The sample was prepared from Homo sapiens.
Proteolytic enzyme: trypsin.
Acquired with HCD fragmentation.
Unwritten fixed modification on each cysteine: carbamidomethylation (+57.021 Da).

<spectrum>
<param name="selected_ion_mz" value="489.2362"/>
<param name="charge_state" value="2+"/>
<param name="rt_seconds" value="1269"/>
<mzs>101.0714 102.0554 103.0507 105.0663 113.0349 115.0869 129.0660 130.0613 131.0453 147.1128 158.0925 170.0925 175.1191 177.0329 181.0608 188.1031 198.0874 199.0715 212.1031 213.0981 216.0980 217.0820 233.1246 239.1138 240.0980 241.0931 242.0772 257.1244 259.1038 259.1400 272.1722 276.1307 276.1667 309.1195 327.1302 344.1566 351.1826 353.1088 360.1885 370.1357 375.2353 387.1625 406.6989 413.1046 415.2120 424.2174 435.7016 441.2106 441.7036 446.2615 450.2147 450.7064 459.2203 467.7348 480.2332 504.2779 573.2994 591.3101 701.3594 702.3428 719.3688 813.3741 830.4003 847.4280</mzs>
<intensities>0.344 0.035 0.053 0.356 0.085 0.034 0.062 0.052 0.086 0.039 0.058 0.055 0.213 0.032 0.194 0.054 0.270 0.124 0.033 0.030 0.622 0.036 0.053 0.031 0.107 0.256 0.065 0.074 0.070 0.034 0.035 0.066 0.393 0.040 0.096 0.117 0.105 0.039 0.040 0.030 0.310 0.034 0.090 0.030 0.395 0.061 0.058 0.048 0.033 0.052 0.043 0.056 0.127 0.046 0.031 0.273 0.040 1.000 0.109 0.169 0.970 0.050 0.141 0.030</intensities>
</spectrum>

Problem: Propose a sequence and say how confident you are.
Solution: [Carbamyl]-SQQSEVTR
Probability: 0.99

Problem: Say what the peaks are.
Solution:
- 101.0714: imm. Q
- 102.0554: imm. E
- 103.0507: a1+
- 131.0453: b1+
- 158.0925: y1-NH3+
- 175.1191: y1+
- 188.1031: int(QS-CO)
- 198.0874: int(QS-H2O)
- 199.0715: int(SE-H2O)
- 216.0980: int(QS)
- 217.0820: int(SE)
- 241.0931: b2-H2O+
- 242.0772: b2-NH3+
- 257.1244: int(QQ)
- 259.1038: b2+
- 259.1400: y2-NH3+
- 276.1667: y2+
- 344.1566: int(QQS)
- 351.1826: y6-H2O++
- 360.1885: y6++
- 370.1357: b3-NH3+
- 375.2353: y3+
- 387.1625: b3+
- 415.2120: y7-H2O++
- 424.2174: y7++
- 480.2332: precursor-H2O++
- 504.2779: y4+
- 573.2994: y5-H2O+
- 591.3101: y5+
- 701.3594: y6-H2O+
- 702.3428: y6-NH3+
- 719.3688: y6+
- 830.4003: y7-NH3+
- 847.4280: y7+

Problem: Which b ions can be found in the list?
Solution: b1, b2 and b3.

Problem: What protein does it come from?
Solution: SH3 domain-binding glutamic acid-rich-like protein 3 (SH3BGRL3, Q9H299), residues 19 to 26.

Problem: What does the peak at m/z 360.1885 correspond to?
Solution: Ion y6++ is the peak at m/z 360.1885: the last 6 residues (QSEVTR), charge 2+.